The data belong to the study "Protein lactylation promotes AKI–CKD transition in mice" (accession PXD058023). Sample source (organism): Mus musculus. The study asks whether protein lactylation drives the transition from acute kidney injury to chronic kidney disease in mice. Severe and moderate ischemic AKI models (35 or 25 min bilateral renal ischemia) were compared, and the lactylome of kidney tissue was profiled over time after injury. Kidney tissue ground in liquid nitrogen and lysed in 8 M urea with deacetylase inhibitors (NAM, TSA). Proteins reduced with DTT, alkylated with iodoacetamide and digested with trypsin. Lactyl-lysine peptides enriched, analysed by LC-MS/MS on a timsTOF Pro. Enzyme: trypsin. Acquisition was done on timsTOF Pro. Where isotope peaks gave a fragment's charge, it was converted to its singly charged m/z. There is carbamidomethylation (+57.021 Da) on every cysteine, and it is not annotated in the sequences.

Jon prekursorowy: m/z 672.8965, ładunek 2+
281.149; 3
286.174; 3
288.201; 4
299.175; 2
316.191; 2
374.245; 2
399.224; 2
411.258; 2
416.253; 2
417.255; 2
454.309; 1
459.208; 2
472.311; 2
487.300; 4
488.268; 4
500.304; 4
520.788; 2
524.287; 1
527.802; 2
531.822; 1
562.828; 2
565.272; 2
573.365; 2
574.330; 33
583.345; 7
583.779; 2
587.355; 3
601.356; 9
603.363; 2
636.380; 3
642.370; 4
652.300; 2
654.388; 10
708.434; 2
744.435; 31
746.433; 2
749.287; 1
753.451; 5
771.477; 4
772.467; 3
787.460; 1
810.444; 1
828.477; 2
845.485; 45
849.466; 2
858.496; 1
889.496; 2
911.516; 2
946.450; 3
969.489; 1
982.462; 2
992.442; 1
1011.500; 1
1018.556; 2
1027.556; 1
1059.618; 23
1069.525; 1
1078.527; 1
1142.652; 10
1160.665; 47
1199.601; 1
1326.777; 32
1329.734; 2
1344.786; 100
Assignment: AITK[+86.0368]TAVSAQLR (prob. 90%)
Elemental formula: C58H105N17O19 | Precursor mass error: +0.9 ppm | Matched intensity: 76% | Bonds covered: 7 of 11 | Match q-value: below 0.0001 | Protein's organism: Mus musculus | Observed mass: 1343.778 Da
Peak identities: 286.174 [b3] | 288.201 [y2] | 472.311 [a4] | 487.300 [y4] | 488.268 [internal TK[+86.0368]TA] | 500.304 [b4] | 520.788 [b10-NH3++] | 573.365 [a5] | 574.330 [y5] | 583.345 [b5-H2O] | 601.356 [b5] | 654.388 [b6-H2O] | 744.435 [y7] | 753.451 [b7-H2O] | 845.485 [y8] | 858.496 [b8] | 911.516 [b9-H2O] | 1059.618 [y9] | 1142.652 [y10-H2O] | 1160.665 [y10] | 1344.786 [precursor]